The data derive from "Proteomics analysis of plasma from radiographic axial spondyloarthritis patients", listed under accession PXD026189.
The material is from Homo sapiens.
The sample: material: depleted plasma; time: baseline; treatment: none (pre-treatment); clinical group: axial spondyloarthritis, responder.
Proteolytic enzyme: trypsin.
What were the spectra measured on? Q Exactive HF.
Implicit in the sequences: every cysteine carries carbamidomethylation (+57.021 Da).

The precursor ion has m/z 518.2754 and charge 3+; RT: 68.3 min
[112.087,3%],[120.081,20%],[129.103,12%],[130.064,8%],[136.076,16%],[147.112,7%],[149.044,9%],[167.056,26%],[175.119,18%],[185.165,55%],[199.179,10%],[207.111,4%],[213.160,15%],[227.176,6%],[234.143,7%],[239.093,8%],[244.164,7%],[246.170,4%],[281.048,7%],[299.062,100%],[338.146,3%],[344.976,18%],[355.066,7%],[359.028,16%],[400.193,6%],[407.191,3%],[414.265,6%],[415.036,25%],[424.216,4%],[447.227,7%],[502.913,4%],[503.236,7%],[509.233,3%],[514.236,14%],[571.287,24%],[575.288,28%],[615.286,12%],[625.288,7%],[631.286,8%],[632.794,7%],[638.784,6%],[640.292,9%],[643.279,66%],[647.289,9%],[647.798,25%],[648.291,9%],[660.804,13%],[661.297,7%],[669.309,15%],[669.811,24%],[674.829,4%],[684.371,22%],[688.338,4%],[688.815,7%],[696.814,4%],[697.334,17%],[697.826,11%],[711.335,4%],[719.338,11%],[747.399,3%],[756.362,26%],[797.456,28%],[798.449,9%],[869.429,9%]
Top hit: RQDNEILIFW[Trp->Kynurenin]SK
Certainty: 0.90
PTMs: oxidation to kynurenine on W10
Calculated mass: 1551.8045 Da
Mass error: -0.1 ppm
Explained intensity: 29%
Backbone bonds with an ion: 9 of 11
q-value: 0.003
Source protein: C-reactive protein (CRP, P02741)
Observed mass: 1551.804 Da
Peak annotations:
112.087: immonium R-NH3
120.081: immonium F
129.103: y1-H2O
147.112: y1
234.143: y2
400.193: b3
407.191: y3-NH3
424.216: y3
514.236: b4
571.287: y4
615.286: a5
643.279: b5
684.371: y5
756.362: b6
797.456: y6